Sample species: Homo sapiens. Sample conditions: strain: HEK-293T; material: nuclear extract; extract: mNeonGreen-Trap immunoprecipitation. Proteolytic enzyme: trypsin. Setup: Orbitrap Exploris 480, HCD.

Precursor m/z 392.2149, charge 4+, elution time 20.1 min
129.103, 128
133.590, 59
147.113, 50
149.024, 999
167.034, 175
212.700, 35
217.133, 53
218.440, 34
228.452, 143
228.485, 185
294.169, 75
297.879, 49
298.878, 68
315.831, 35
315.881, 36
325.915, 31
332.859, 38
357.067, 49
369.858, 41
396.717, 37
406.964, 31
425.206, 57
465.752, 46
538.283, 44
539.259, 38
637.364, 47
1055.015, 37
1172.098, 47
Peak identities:
| m/z | ion |
|---|---|
| 147.113 | y_1+ +K |
| 396.717 | y_7++ |
| 294.169 | b_2+ +RH |
| 425.206 | b_3+ +M |
| 538.283 | b_4+ +I |
| 637.364 | b_5+ +V |
| 129.103 | y_1-H2O+ |
Best match: RHMIVHSGEKPFK
Assignment confidence: 90%
Close rivals: none in contention
Modified residues: none; Chemical formula: C70H112N22O17S; Theoretical neutral mass: 1564.8297 Da; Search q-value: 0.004; Source protein: Zinc finger protein 64 (ZFP64, Q9NTW7); Residues: 431-443; Organism: Homo sapiens